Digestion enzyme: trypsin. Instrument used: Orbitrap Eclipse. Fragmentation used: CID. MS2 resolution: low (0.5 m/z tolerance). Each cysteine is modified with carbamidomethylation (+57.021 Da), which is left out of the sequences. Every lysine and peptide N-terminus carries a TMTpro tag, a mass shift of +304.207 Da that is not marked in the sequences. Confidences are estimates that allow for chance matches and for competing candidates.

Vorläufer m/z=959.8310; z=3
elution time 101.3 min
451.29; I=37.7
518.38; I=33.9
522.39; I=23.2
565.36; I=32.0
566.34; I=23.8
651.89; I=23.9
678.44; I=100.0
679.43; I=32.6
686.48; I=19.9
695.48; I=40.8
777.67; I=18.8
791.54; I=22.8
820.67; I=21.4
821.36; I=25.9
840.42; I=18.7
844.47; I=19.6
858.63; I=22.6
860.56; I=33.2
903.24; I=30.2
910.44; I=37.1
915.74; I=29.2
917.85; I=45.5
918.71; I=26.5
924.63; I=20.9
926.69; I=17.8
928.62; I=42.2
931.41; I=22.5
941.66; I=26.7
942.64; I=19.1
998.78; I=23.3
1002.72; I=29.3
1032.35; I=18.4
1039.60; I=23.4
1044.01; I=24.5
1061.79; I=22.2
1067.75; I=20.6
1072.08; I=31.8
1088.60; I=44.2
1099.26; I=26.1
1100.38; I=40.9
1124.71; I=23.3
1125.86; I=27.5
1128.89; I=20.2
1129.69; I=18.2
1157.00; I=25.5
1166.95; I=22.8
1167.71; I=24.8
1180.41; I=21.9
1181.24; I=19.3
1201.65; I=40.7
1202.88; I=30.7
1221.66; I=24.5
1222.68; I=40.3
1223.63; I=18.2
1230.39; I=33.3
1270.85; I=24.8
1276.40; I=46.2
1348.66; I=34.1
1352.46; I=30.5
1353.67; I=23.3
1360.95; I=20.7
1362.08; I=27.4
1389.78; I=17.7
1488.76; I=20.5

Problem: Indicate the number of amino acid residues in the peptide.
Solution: Number of residues: 23.

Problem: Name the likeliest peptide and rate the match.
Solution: NVPAASVEETADSTLCHILNLYR, probability 0.99

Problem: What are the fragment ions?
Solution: 451.29 (y3) | 565.36 (y4) | 678.44 (y5) | 791.54 (y6) | 928.62 (y7) | 1088.60 (y8) | 1389.78 (y11) | 695.48 (y11^2) | 903.24 (y15^2) | 1230.39 (y22^2) | 820.67 (y22^3) | 518.38 (b2) | 686.48 (b4) | 844.47 (b6) | 1488.76 (b12) | 1044.01 (b17^2) | 1100.38 (b18^2) | 1157.00 (b19^2) | 1270.85 (b21^2) | 1352.46 (b22^2) | 651.89 (y10^2 or b10^2) | 1201.65 (y9 or b9) | 679.43 (y5+i)

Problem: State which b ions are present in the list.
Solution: b2, b4, b6, b12, b17, b18, b19, b21 and b22.